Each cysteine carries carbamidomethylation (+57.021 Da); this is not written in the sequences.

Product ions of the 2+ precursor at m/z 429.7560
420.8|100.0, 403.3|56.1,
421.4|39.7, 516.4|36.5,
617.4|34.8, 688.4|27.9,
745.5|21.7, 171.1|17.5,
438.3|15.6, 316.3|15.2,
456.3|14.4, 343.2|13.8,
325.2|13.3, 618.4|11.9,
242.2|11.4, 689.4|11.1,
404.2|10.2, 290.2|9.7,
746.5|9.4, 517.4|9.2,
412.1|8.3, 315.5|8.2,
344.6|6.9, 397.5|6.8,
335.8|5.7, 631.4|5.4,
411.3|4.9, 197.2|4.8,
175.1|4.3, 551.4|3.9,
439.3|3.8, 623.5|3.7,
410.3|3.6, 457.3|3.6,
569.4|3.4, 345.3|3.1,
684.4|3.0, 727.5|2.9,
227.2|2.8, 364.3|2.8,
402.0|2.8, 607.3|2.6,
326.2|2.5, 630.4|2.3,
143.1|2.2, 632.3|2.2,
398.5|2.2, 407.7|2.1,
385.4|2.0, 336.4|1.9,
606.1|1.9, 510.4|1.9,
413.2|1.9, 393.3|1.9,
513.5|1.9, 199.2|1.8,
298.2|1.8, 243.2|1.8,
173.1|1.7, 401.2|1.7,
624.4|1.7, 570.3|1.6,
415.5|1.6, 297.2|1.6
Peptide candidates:
- LGATILDR | 99%
Modified residues: none | Elemental formula: C37H67N11O12 | Theoretical neutral mass: 857.4971 Da | Error: +0.4 ppm | Share of listed intensity explained: 73% | Neutral mass: 857.497 Da
Annotated peaks: {"y1+": 175.1, "y2+": 290.2, "y3+": 403.3, "y4+": 516.4, "y5+": 617.4, "y6+": 688.4, "y7+": 745.5, "b2+": 171.1, "b3+": 242.2, "b4+": 343.2, "b5+": 456.3, "b6+": 569.4, "b7+": 684.4, "y7-H2O+": 727.5, "b4-H2O+": 325.2, "b5-H2O+": 438.3, "b6-H2O+": 551.4, "a2+": 143.1, "precursor-H2O++": 420.8, "y3+ iso1": 404.2, "b5-H2O+ iso1": 439.3, "b5+ iso1": 457.3, "y4+ iso1": 517.4, "b6+ iso1": 570.3, "y5+ iso1": 618.4, "y6+ iso1": 689.4, "y7+ iso1": 746.5}

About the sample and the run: Sample details: run type: standard; material: synthetic tryptic peptide pool. Measured on Orbitrap Fusion ETD (CID). Expect fragment mass errors of up to 0.5 m/z. The sample consists of synthetic peptides.